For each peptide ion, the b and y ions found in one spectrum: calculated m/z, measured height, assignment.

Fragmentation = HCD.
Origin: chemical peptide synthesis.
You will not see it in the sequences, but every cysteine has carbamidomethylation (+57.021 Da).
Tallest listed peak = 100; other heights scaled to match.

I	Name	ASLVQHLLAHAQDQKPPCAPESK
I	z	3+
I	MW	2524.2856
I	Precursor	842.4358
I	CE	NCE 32
#M/Z  I(rel)  annotation
147.113  9  y1
159.076  5  b2
234.145  21  y2
272.160  19  b3
371.229  11  b4
443.210  12  y8++
460.240  30  y4
499.287  3  b5
531.277  10  y5
535.809  3  b10++
635.357  5  b12++
636.346  13  b6
691.308  4  y6
692.870  8  b13++
728.348  5  y13++
749.430  14  b7
756.900  6  b14++
788.361  13  y7
796.878  6  y14++
820.947  10  b15++
832.396  7  y15++
862.515  8  b8
869.473  4  b16++
885.413  100  y8
888.939  8  y16++
933.552  13  b9
945.481  8  y17++
1013.508  8  y9
1014.010  15  y18++
1078.039  19  y19++
1127.573  3  y20++
1141.567  13  y10
1256.594  5  y11
1269.706  2  b12
1455.690  4  y13
1512.792  3  b14
1640.887  2  b15

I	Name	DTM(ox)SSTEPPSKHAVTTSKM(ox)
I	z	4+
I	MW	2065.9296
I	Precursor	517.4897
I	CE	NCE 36
#M/Z  I(rel)  annotation
166.053  20  y1
217.082  15  b2
292.141  2  y5++
294.148  7  y2
364.117  7  b3
381.180  9  y3
401.545  2  y11+++
433.896  52  y12+++
445.724  6  y8++
451.149  5  b4
482.228  12  y4
539.603  5  y15+++
553.287  6  y10++
568.614  12  y16+++
583.276  29  y5
601.814  47  y11++
617.626  11  y17+++
650.340  100  y12++
682.344  9  y6
693.304  2  b13++
714.861  4  y13++
753.381  5  y7
765.385  5  y14++
768.272  2  b7
808.901  3  y15++
852.417  4  y16++
890.440  4  y8

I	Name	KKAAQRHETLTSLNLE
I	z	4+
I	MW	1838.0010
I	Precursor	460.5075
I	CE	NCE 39
#M/Z  I(rel)  annotation
129.102  50  b2++
148.060  100  y1
200.139  8  b4++
257.197  9  b2
261.145  23  y2
328.234  4  b3
350.865  12  b9+++
388.560  3  b10+++
410.749  3  b7++
422.242  3  b11+++
451.253  5  b12+++
475.270  16  b8++
525.794  45  b9++
582.336  37  b10++
632.860  24  b11++
676.376  42  b12++
732.918  11  b13++
789.939  6  b14++
949.533  4  b8

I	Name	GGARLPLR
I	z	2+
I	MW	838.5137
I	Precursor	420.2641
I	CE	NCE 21
#M/Z  I(rel)  annotation
175.119  94  y1
276.666  6  b6++
333.208  5  b7++
342.188  9  b4
385.256  25  y3
455.272  16  b5
498.340  20  y4
665.409  100  b7

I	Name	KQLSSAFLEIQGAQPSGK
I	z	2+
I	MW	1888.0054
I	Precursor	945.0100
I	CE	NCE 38
#M/Z  I(rel)  annotation
147.113  7  y1
204.134  27  y2
257.161  10  b2
291.166  28  y3
370.245  5  b3
388.219  100  y4
457.277  4  b4
516.278  5  y5
544.309  2  b5
587.315  5  y6
615.346  7  b6
644.336  16  y7
762.414  10  b7
772.395  5  y8
875.499  5  b8
885.479  5  y9
1004.541  9  b9
1014.521  4  y10
1117.625  4  b10
1127.605  3  y11
1245.684  1  b11
1373.742  1  b13